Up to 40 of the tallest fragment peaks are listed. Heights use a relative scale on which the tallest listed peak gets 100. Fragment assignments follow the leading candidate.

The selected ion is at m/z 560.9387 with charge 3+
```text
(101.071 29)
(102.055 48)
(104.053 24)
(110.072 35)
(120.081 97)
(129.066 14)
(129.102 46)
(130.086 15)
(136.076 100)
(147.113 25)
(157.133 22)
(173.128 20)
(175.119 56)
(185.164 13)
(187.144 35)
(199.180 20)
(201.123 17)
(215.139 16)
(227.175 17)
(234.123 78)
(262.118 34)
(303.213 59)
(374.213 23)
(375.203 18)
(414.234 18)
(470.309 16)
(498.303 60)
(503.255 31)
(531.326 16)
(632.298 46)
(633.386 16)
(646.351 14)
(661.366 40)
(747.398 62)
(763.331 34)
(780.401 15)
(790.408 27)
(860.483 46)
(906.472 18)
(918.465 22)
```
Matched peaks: immonium Q = 101.071 | immonium E = 102.055 | immonium M = 104.053 | immonium Y = 136.076 | y1 = 175.119 | y3 = 374.213 | a4 = 470.309 | b4 = 498.303 | y4 = 503.255 | y5 = 632.298 | b5 = 661.366 | b6 = 790.408 | b7 = 918.465
Suggested sequence: RDLLYEQMEEAQR
Assignment confidence: 99%
PTMs: none
Backbone bonds with an ion: 8 of 12
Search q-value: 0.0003

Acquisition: Source species: Drosophila melanogaster. Cleaved with trypsin. Fragment spectra were generated by HCD and measured on Q Exactive.